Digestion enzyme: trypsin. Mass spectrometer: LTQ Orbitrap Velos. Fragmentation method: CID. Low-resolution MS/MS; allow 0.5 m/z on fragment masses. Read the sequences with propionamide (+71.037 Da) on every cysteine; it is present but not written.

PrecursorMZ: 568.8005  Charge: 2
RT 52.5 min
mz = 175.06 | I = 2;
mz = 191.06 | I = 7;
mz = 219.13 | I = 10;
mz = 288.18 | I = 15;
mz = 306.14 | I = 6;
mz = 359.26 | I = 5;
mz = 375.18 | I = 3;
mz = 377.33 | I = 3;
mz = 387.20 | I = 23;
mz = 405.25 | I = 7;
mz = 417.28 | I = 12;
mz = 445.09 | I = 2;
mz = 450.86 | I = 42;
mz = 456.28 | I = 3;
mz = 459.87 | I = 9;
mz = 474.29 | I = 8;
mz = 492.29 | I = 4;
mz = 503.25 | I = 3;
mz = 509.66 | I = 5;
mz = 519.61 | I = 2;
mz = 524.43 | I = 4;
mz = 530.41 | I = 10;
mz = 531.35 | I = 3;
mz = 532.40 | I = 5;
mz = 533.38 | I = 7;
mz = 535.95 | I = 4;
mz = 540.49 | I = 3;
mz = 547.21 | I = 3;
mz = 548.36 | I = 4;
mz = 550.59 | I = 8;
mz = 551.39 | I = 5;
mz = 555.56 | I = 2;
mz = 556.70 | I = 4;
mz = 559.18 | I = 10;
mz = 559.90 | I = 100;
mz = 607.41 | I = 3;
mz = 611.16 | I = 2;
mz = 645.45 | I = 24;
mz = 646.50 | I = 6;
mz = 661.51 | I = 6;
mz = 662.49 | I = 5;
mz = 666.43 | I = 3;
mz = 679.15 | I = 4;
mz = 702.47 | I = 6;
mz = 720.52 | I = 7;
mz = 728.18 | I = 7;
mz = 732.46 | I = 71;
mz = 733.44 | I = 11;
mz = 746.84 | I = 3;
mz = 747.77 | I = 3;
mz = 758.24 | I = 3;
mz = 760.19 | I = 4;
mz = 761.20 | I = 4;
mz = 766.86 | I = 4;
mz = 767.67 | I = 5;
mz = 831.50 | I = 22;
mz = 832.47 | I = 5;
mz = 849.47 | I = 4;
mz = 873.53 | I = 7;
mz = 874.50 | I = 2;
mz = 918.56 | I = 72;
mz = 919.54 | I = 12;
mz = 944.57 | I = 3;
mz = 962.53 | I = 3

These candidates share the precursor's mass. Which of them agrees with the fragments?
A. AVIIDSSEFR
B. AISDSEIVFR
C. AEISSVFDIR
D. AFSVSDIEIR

The answer is AFSVSDIEIR, option D.

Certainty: high, 99%
Peak assignments: 219.13 = b2, 288.18 = b3-H2O or y2, 306.14 = b3, 377.33 = a4, 387.20 = b4-H2O, 405.25 = b4, 417.28 = y3, 450.86 = y8-H2O 2+, 459.87 = y8 2+, 474.29 = b5-H2O, 492.29 = b5, 530.41 = y4, 531.35 = y4 isotope, 559.90 = prec-H2O 2+, 607.41 = b6, 645.45 = y5, 646.50 = y5 isotope, 702.47 = b7-H2O, 720.52 = b7, 732.46 = y6, 733.44 = y6 isotope, 831.50 = y7, 832.47 = y7 isotope, 849.47 = b8, 918.56 = y8, 919.54 = y8 isotope, 944.57 = b9-H2O, 962.53 = b9